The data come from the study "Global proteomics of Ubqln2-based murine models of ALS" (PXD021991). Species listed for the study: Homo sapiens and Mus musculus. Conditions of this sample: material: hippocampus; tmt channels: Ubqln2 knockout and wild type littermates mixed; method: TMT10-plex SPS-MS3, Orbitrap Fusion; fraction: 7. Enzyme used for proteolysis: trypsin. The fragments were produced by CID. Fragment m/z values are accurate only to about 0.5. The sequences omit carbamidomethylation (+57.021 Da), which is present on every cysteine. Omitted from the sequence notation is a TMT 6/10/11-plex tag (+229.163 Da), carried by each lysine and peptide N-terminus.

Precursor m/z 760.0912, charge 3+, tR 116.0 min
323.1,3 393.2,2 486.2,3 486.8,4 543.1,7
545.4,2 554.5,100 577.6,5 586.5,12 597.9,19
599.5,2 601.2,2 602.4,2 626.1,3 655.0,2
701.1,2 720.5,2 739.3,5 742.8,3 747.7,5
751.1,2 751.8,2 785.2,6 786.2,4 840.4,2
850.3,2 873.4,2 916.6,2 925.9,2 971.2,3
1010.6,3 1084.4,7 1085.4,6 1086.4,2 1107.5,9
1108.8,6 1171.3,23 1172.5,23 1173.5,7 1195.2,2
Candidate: EQQAWVISPPQPSPQK, probability 90%
Chemical formula: C98[13C]8H166N24[15N]2O29
Monoisotopic mass: 2277.2523 Da
Error: -0.2 ppm
Explained intensity: 64%
Bond coverage: 5 of 15
Protein match: Calmodulin-regulated spectrin-associated protein 2 (Camsap2, Q8C1B1)
Position in protein: 898-913
Measured neutral mass: 2277.252 Da
Order taken from the database: E1-V6, P9-Q11, P12-S13, P14-K16
Ion assignments:
  393.2 y5^2
  554.5 y8^2
  586.5 b8^2
  597.9 y9^2
  601.2 y3
  785.2 y5
  786.2 y5 M+1
  971.2 b6
  1084.4 b7
  1085.4 b7 M+1
  1107.5 y8
  1171.3 b8